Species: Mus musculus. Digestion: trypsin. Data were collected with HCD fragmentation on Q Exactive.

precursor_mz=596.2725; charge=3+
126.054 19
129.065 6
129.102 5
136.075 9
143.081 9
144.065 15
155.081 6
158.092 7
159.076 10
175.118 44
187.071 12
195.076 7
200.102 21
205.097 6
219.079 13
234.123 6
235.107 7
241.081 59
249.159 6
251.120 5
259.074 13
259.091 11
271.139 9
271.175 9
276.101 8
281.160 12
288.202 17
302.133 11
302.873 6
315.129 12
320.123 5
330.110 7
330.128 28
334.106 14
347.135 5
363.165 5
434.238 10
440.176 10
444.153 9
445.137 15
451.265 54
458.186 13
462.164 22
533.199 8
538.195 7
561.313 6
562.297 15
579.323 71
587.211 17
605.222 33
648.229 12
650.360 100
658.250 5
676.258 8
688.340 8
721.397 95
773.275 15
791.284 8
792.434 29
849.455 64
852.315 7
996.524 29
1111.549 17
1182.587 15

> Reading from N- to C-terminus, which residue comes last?
R, arginine.

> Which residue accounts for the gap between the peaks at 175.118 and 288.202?
The gap is 113.084, which matches leucine or isoleucine (L/I), residue mass 113.084.

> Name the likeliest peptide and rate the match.
(+42.01)-TDAQM(+15.99)ADFGAAAQYLR - 0.99

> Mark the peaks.
129.065 internal GA; 136.075 imm. Y; 143.081 internal AA; 144.065 b1+; 158.092 y1-NH3+; 159.076 internal DA-CO; 175.118 y1+; 187.071 internal DA; 200.102 internal AQ; 205.097 internal FG; 219.079 internal M(+15.99)A; 241.081 b2-H2O+; 259.091 b2+; 271.139 internal AAQ; 271.175 y2-NH3+; 276.101 internal QM(+15.99); 288.202 y2+; 302.133 a3+; 315.129 internal DAQ; 320.123 internal DFG; 330.128 b3+; 334.106 internal M(+15.99)AD; 347.135 internal AQM(+15.99); 363.165 internal AQY; 434.238 y3-NH3+; 440.176 b4-H2O+; 451.265 y3+; 458.186 b4+; 462.164 internal DAQM(+15.99); 561.313 y4-H2O+; 562.297 y4-NH3+; 579.323 y4+; 587.211 b5-H2O+; 605.222 b5+; 650.360 y5+; 658.250 b6-H2O+; 676.258 b6+; 721.397 y6+; 773.275 b7-H2O+; 791.284 b7+; 792.434 y7+; 849.455 y8+; 996.524 y9+; 1111.549 y10+; 1182.587 y11+

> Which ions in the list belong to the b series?
b1, b2, b3, b4, b5, b6 and b7.

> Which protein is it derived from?
Myosin-6 (Myh6, Q02566), residues 2 to 17.

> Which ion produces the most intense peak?
At m/z 650.360: y5+, corresponding to the last 5 residues (AQYLR), charge 1+.